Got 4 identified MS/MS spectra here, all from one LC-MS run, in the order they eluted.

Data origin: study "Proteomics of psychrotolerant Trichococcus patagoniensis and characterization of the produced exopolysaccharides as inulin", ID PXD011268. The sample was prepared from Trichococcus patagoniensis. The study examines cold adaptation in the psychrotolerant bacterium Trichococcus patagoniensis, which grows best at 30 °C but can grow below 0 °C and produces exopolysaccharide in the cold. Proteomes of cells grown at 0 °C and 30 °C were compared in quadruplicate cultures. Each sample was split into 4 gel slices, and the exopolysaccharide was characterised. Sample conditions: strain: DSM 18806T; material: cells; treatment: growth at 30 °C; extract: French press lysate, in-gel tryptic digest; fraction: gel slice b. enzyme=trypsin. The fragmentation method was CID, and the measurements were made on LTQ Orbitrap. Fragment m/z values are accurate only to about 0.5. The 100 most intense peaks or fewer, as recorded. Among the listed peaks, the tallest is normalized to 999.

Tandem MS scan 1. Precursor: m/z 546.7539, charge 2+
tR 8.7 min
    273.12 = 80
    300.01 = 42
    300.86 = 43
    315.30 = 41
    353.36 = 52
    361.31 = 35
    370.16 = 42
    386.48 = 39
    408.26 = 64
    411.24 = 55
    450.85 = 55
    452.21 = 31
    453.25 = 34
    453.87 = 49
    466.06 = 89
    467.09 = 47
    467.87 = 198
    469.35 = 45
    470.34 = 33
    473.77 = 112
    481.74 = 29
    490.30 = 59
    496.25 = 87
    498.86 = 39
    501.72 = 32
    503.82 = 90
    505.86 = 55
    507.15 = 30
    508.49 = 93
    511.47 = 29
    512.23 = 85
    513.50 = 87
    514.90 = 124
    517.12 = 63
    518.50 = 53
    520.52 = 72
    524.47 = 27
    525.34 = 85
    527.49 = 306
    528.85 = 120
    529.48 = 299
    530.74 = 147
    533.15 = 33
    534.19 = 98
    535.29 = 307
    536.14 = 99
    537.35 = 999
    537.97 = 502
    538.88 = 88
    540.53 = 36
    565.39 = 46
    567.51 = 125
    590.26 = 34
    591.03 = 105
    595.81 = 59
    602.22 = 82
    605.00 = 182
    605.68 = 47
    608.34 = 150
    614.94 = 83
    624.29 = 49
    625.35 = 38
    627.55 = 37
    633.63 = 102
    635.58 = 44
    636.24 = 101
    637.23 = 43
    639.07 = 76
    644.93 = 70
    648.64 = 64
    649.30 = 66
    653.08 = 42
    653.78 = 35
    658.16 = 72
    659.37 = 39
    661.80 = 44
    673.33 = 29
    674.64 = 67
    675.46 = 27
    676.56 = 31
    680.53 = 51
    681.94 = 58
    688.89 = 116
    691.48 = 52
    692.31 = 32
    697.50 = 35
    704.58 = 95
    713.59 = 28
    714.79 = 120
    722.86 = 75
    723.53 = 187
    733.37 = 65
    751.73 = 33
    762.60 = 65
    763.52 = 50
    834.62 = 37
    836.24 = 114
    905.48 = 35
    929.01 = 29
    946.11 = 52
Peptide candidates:
* QQLDADM[+15.9949]QK (strong, 95%)
Peak labels: 537.35 = y4; 608.34 = y5; 723.53 = y6; 836.24 = y7; 537.97 = parent-H2O²⁺

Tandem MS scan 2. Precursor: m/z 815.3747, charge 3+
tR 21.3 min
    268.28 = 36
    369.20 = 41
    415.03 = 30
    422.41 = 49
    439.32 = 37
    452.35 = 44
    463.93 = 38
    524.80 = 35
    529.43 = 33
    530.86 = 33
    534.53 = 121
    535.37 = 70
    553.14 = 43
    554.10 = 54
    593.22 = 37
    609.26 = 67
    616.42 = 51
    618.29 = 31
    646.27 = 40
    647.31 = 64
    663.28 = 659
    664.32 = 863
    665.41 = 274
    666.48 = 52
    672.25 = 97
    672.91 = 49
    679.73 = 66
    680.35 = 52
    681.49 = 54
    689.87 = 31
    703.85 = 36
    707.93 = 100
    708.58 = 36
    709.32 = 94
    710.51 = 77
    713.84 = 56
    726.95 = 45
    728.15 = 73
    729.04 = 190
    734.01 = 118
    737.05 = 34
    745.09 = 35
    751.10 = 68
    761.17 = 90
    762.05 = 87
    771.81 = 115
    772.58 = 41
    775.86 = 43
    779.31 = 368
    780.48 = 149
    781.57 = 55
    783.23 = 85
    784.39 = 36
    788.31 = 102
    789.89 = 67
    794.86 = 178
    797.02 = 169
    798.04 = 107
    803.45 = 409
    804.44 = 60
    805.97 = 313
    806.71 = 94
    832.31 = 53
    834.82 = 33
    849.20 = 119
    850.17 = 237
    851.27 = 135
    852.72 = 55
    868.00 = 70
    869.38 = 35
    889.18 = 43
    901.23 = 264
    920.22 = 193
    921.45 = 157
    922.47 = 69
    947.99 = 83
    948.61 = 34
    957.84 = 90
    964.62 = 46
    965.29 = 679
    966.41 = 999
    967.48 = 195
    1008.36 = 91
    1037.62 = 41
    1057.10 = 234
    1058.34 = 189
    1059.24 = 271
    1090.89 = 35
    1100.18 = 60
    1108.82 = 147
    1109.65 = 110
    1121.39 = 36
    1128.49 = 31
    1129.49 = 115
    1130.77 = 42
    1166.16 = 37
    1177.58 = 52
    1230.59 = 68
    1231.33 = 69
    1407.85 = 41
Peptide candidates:
* LNTTTIYVTHDQTEAM[+15.9949]TM[+15.9949]ADR (strong, 90%)
Peak labels: 609.26 = y5; 593.22 = y10²⁺; 901.23 = y15²⁺; 957.84 = y16²⁺; 1008.36 = y17²⁺; 1108.82 = y19²⁺; 1166.16 = y20²⁺; 745.09 = b13²⁺

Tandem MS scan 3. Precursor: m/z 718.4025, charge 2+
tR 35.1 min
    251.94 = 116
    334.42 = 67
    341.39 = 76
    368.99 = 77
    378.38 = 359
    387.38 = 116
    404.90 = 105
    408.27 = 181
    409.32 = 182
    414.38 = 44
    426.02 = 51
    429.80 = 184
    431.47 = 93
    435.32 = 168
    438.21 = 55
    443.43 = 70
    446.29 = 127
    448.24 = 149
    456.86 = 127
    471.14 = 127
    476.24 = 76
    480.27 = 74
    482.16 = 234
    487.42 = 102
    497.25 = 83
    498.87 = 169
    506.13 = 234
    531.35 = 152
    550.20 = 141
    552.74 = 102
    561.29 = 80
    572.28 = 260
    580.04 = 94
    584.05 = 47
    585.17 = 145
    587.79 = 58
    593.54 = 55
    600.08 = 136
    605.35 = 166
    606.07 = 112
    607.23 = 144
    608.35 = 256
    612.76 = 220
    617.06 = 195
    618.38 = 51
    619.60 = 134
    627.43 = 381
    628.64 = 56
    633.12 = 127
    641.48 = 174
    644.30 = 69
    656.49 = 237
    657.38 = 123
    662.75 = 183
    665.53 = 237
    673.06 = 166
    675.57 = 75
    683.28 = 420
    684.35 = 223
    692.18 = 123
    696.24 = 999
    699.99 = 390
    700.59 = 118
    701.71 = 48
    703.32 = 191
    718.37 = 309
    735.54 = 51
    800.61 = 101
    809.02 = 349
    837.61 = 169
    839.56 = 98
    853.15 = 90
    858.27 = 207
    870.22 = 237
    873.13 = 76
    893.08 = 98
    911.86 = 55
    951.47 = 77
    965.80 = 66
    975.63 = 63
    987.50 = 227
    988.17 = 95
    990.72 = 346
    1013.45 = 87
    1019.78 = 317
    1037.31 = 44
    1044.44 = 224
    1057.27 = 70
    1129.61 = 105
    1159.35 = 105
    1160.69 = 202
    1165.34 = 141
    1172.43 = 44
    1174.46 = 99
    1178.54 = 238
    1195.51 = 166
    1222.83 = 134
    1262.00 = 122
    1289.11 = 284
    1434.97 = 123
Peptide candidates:
* GNVQEVLLHGLEK (strong, 95%)
Peak labels: 446.29 = y4; 696.24 = y6; 633.12 = y11²⁺; 627.43 = b6; 990.72 = b9; 1160.69 = b11

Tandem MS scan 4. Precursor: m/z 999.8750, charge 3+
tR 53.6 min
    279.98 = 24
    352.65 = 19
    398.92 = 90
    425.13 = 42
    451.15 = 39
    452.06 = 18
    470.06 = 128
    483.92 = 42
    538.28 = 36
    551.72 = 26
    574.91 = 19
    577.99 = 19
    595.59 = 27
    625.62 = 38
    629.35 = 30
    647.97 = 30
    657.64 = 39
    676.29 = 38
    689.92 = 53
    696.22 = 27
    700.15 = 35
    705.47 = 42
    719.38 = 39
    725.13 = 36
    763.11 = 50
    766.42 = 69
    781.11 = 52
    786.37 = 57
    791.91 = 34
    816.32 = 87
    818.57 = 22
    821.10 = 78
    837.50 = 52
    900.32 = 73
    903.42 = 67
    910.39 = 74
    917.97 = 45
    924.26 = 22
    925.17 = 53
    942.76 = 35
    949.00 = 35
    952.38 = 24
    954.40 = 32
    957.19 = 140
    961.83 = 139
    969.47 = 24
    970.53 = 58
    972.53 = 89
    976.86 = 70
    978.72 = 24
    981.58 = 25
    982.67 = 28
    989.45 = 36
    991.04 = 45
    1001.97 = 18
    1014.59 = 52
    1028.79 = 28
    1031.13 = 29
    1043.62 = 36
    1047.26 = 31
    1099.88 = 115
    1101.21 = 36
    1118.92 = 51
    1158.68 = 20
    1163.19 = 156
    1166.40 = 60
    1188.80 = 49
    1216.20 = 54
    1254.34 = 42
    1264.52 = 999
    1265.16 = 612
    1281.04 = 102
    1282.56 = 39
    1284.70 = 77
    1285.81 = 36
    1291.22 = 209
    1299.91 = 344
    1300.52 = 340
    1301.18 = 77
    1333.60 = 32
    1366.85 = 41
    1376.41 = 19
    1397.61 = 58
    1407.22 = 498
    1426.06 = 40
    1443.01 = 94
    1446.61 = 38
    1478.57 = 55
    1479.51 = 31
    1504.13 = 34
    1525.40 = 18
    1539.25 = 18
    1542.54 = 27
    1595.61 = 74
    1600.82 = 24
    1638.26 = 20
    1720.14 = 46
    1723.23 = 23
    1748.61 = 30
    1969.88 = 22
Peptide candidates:
* LADVAPTMLDLLNVEKPAEMTGESLIVK (strong, 90%)
Peak labels: 766.42 = y14²⁺; 816.32 = y15²⁺; 1043.62 = y19²⁺; 1099.88 = y20²⁺; 1216.20 = y22²⁺; 1264.52 = y23²⁺; 1299.91 = y24²⁺; 1407.22 = y26²⁺; 1443.01 = y27²⁺; 398.92 = b4; 470.06 = b5; 1595.61 = b15; 1426.06 = b27²⁺; 1291.22 = y24-H2O²⁺